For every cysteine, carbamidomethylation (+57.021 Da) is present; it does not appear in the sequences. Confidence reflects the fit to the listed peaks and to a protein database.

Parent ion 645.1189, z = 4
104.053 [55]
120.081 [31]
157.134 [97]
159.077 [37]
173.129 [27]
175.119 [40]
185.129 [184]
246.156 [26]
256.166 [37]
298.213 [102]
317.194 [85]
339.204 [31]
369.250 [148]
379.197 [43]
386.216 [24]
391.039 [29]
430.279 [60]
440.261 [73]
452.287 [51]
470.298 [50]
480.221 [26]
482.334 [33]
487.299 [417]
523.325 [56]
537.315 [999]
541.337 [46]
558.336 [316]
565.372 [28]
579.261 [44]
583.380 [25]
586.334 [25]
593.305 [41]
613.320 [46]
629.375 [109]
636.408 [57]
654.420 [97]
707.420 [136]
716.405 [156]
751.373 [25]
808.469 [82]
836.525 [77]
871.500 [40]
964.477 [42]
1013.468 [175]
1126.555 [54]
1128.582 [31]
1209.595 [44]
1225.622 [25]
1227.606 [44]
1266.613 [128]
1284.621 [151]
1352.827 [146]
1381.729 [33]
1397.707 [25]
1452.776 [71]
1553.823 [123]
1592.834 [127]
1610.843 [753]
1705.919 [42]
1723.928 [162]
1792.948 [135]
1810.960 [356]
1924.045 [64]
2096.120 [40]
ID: IALALTAISLGTARPPPSMSAAGLAAR
Reliability: secure
Monoisotopic mass: 2576.4472 Da; Precursor error: -0.3 ppm; Share of listed intensity explained: 64%; Bonds covered: 22 of 26; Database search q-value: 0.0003; Protein: Serine/arginine repetitive matrix protein 2 (SRRM2, Q9UQ35); Location: 2181-2207; Observed mass: 2576.446 Da
Peak labels:
175.119,y1
246.156,y2
317.194,y3
430.279,y4
487.299,y5
558.336,y6
629.375,y7
716.405,y8
1128.582,y12
613.320,y13 2+
1381.729,y14
1452.776,y15
1553.823,y16
1610.843,y17
1723.928,y18
1810.960,y19
1924.045,y20
2096.120,y22
185.129,b2
298.213,b3
369.250,b4
482.334,b5
583.380,b6
654.420,b7
1352.827,b14
1592.834,y17-H2O
1705.919,y18-H2O
1792.948,y19-H2O
565.372,b6-H2O
636.408,b7-H2O
836.525,b9-H2O
157.134,a2
159.077,internal GT
256.166,internal ALA
379.197,internal PPPS
386.216,internal GTAR
104.053,M immonium

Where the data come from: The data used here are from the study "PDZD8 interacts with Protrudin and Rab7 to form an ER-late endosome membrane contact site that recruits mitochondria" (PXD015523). Organism of origin: Homo sapiens. Recorded for this sample: strain: HCT116; material: cells; treatment: DSP crosslinking; extract: immunoprecipitation, on-bead tryptic digest. Cleavage enzyme: trypsin. Mass spectrometer: Q Exactive Plus. Note that fragments of known charge are reported as if singly charged.